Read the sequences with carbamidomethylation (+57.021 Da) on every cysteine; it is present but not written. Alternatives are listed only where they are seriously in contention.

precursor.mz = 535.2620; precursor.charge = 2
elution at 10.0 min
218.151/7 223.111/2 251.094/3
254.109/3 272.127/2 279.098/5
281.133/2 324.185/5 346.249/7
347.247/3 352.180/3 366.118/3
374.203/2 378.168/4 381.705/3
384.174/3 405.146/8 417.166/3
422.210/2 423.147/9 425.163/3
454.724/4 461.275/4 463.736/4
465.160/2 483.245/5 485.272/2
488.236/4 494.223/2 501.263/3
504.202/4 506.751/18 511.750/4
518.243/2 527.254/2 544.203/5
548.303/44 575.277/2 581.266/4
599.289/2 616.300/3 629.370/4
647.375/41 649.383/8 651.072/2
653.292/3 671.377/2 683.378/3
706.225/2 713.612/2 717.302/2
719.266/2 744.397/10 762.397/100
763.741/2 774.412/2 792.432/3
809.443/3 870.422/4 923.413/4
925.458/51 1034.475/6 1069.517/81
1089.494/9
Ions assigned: y7 = 762.397, precursor = 1069.517, y8 = 925.458, y5 = 548.303, y6 = 647.375, y9²⁺ = 506.751, y7-H2O = 744.397, b4 = 423.147, b4-H2O = 405.146, y3 = 346.249, y2 = 218.151, internal YD = 279.098, y6²⁺ = 324.185, y8-NH3²⁺ = 454.724, y4 = 461.275, b9 = 923.413, internal YDV = 378.168, y6-H2O = 629.370, b5-H2O = 504.202, y7²⁺ = 381.705
Best hit: GSYDVSDKAK (almost certain)
Elemental formula: C45H72N12O18; Precursor error: +0.6 ppm; Share of listed intensity explained: 75%; Bond coverage: 9 of 9

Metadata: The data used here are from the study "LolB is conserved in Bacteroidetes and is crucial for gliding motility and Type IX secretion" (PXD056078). Taxon: Flavobacterium johnsoniae. Peptides were generated by digestion with trypsin. What were the spectra measured on? timsTOF Pro.